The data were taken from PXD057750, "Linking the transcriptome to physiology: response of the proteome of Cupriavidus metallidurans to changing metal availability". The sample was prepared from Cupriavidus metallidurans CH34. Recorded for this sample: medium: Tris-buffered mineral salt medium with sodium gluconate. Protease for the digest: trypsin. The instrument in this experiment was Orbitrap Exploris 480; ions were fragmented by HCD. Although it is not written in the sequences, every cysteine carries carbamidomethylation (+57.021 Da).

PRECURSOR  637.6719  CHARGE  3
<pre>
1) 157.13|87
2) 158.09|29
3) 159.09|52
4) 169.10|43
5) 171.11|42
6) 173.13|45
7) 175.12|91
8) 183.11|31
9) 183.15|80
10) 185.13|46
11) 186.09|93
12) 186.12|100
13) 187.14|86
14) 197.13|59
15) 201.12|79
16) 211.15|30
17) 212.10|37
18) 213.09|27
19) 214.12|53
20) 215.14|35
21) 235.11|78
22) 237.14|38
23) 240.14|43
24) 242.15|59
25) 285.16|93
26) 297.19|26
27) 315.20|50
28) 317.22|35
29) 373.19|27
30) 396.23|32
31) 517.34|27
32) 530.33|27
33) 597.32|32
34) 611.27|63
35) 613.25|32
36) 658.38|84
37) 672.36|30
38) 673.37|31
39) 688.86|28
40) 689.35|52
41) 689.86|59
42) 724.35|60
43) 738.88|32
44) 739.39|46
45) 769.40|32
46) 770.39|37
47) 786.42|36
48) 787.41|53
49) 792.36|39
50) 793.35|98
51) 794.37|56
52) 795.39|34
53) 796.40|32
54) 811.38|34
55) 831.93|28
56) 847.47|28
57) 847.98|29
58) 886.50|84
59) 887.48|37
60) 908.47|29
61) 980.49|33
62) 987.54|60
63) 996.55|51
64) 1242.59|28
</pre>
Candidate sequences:
  VHGGEMLSLTDIQEILR	near certain, 99%
Formula: C82H139N23O27S; Error: +0.4 ppm; Cleavages seen: 9 of 16; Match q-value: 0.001; Neutral mass: 1909.994 Da; Residues whose order the peaks leave open: V1-H2, G3-M6, D11-I12, E14-L16
Labelled peaks: y1 = 175.12 | y4 = 530.33 | y5 = 658.38 | y7 = 886.50 | y8 = 987.54 | b2 = 237.14 | b6 = 611.27 | b7 = 724.35 | b8 = 811.38 | y1-NH3 = 158.09 | b8-H2O = 793.35